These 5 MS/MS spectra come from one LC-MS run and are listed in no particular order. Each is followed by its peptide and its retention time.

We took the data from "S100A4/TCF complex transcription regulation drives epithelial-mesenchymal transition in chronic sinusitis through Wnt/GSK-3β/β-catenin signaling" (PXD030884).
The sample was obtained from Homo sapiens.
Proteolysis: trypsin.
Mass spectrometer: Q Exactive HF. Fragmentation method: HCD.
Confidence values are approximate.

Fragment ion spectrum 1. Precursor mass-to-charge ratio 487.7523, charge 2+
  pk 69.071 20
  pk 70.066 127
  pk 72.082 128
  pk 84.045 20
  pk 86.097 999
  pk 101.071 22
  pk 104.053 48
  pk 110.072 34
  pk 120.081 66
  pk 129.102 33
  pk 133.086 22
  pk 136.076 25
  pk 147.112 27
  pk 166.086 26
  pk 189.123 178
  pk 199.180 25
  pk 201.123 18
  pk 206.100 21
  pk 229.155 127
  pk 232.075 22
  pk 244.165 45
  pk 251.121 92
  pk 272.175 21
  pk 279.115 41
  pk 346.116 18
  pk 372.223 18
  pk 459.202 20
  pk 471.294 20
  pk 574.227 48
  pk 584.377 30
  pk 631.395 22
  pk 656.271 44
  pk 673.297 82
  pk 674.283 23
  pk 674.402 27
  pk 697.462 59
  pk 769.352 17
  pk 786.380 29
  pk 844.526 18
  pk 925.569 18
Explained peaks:
m/z 189.12: y_2
m/z 232.08: b_2
m/z 346.12: b_3
m/z 459.20: b_4
m/z 574.23: b_5
m/z 673.30: b_6
m/z 786.38: b_7
m/z 656.27: b_6-NH3
m/z 769.35: b_7-NH3
m/z 72.08: immonium V
m/z 86.10: immonium L/I
Peptide call: AC(+57.02)NLDVILG (99%)
Retention time: 65.5 min

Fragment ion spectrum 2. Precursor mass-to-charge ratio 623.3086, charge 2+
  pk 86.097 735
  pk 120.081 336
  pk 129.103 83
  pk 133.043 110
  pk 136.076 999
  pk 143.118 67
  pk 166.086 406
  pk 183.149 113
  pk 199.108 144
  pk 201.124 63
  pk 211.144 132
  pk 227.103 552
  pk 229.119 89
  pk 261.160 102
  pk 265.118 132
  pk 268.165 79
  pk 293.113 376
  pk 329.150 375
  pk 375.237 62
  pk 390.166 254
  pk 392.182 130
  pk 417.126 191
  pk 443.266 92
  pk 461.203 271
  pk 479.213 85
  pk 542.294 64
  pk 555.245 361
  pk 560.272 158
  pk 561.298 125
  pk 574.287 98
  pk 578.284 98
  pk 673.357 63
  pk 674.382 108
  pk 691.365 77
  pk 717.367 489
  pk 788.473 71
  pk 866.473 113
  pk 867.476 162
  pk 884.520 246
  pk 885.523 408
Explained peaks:
m/z 166.09: y_1
m/z 329.15: y_2
m/z 555.25: y_4
m/z 293.11: b_2
m/z 392.18: b_3
m/z 479.21: b_4
m/z 578.28: b_5
m/z 691.37: b_6
m/z 461.20: b_4-H2O
m/z 560.27: b_5-H2O
m/z 673.36: b_6-H2O
m/z 265.12: a_2
m/z 183.15: internal IP-CO
m/z 199.11: internal PE-CO
m/z 201.12: internal EV-CO
m/z 211.14: internal IP
m/z 227.10: internal PE
m/z 229.12: internal EV
m/z 390.17: internal PEY
m/z 86.10: immonium L/I
m/z 120.08: immonium F
m/z 136.08: immonium Y
Peptide call: YEVSVIPEYF (99%)
Retention time: 80.0 min

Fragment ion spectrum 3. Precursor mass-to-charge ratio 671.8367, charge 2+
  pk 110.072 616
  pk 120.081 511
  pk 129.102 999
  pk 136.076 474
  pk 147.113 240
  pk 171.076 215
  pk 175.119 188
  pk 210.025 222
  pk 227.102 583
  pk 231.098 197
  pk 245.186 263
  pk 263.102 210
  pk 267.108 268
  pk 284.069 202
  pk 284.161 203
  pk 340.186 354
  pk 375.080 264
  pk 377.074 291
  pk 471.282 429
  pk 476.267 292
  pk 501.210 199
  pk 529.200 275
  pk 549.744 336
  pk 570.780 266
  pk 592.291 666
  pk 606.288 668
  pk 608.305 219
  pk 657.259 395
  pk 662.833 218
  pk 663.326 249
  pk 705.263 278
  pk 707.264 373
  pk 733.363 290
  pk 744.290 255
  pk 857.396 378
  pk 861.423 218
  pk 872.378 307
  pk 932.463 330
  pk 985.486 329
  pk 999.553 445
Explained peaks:
m/z 245.19: y_2
m/z 471.28: y_4
m/z 476.27: y_8^2
m/z 263.10: b_2
m/z 529.20: b_4
m/z 657.26: b_5
m/z 744.29: b_6
m/z 872.38: b_7
m/z 549.74: b_9^2
m/z 606.29: b_10^2
m/z 501.21: a_4
m/z 662.83: precursor-H2O^2
m/z 663.33: precursor-NH3^2
m/z 340.19: internal PEI
m/z 110.07: immonium H
m/z 120.08: immonium F
Peptide call: FDEHQSKPEIL (99%)
Retention time: 38.4 min

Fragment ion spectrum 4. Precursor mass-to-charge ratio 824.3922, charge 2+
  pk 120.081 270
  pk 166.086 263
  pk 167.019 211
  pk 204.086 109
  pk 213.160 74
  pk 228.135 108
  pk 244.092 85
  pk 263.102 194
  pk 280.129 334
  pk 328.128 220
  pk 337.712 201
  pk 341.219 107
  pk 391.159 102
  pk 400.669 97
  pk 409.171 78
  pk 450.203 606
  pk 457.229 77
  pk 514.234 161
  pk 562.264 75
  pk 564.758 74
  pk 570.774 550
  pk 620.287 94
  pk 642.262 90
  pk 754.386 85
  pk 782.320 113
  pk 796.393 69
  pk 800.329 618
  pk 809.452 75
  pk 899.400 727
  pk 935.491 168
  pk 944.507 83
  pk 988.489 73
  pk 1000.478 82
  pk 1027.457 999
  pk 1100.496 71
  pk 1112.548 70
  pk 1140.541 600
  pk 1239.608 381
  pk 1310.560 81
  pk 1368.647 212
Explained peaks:
m/z 166.09: y_1
m/z 280.13: y_2
m/z 409.17: y_3
m/z 642.26: b_5
m/z 800.33: b_7
m/z 400.67: b_7^2
m/z 899.40: b_8
m/z 450.20: b_8^2
m/z 1027.46: b_9
m/z 514.23: b_9^2
m/z 1140.54: b_10
m/z 570.77: b_10^2
m/z 1239.61: b_11
m/z 1368.65: b_12
m/z 263.10: y_2-NH3
m/z 391.16: y_3-H2O
m/z 782.32: b_7-H2O
m/z 562.26: b_10-NH3^2
m/z 1112.55: a_10
m/z 213.16: internal LV
m/z 228.14: internal VQ
m/z 244.09: internal QD
m/z 341.22: internal VQL
m/z 120.08: immonium F
Peptide call: HQDFNSAVQLVENF (99%)
Retention time: 78.0 min

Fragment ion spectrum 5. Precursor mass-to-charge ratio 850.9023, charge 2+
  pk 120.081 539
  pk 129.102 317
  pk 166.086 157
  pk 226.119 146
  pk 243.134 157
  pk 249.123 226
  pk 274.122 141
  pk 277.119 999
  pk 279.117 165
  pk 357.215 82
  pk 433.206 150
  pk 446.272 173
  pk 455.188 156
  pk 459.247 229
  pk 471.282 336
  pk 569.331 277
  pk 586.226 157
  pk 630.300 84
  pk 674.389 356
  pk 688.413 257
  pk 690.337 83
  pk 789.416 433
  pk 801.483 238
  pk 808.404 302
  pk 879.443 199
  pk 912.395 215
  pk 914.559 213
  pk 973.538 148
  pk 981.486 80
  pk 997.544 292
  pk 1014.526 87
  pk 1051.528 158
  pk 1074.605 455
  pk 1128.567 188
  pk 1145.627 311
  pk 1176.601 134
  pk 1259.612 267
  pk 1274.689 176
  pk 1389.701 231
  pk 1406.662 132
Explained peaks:
m/z 166.09: y_1
m/z 912.40: y_7
m/z 357.22: b_3
m/z 674.39: b_6
m/z 789.42: b_7
m/z 1014.53: b_9
m/z 1128.57: b_10
m/z 1259.61: b_11
m/z 630.30: b_11^2
m/z 1406.66: b_12
m/z 277.12: y_2-H2O
m/z 433.21: internal FGID
m/z 455.19: internal DPQN
m/z 120.08: immonium F
Peptide call: VKEFGIDPQNMFEF (99%)
Retention time: 80.6 min